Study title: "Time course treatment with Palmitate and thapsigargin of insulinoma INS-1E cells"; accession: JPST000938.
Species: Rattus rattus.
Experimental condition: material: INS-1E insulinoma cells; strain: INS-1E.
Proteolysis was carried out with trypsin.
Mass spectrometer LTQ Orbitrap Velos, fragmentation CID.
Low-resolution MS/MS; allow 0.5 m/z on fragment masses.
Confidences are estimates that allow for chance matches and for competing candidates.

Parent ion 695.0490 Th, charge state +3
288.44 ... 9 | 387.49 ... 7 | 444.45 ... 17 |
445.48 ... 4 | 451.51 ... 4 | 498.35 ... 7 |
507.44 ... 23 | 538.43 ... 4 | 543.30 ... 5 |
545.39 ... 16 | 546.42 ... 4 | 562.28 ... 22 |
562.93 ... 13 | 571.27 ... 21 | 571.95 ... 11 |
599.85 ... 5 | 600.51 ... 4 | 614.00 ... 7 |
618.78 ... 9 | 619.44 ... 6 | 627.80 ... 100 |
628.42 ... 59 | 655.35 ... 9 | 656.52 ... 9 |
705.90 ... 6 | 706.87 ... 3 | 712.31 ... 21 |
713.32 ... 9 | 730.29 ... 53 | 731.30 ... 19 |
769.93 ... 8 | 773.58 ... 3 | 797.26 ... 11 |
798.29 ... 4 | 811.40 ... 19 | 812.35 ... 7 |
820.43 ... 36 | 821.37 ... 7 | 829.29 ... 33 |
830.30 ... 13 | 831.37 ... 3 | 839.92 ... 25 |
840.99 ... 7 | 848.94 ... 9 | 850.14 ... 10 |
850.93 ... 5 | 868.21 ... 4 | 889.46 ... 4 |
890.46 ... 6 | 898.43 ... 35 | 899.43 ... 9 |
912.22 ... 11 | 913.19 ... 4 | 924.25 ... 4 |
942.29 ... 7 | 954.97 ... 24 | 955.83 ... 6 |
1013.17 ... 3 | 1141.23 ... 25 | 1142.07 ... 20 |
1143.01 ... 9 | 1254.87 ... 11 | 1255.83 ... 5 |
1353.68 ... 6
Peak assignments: 627.80 = b(8)++; 730.29 = y(7); 820.43 = b(12)++; 898.43 = b(14)++; 829.29 = y(8); 839.92 = b(13)-H2O++; 1141.23 = b(7); 954.97 = b(15)++; 571.27 = b(7)++; 712.31 = y(7)-H2O; 1142.07 = b(7) 13C; 731.30 = y(7) 13C; 811.40 = b(12)-H2O++ or y(8)-H2O; 545.39 = y(5); 830.30 = y(8) 13C; 912.22 = b(5); 797.26 = b(4); 618.78 = b(8)-H2O++; 848.94 = b(13)++; 713.32 = y(7)-H2O 13C; 655.35 = y(6)-H2O; 769.93 = b(11)++; 942.29 = y(9); 1353.68 = b(9); 705.90 = b(10)++; 546.42 = y(5) 13C; 889.46 = b(14)-H2O++; 798.29 = b(4) 13C; 913.19 = b(5) 13C
What it could be:
- [+304.2054]-DTYLDTQIVGQTGVIR, probability 99%
Modifications: an iTRAQ 8-plex tag on the N-terminus | Elemental formula: C84[13C]7H151N24[15N]O30 | Calculated monoisotopic mass: 2082.1264 Da | Error: -0.6 ppm | Share of listed intensity explained: 64% | Source protein: Transcription elongation factor SPT5 (Supt5h, A0A8I5ZR84) | Position in protein: 1065-1080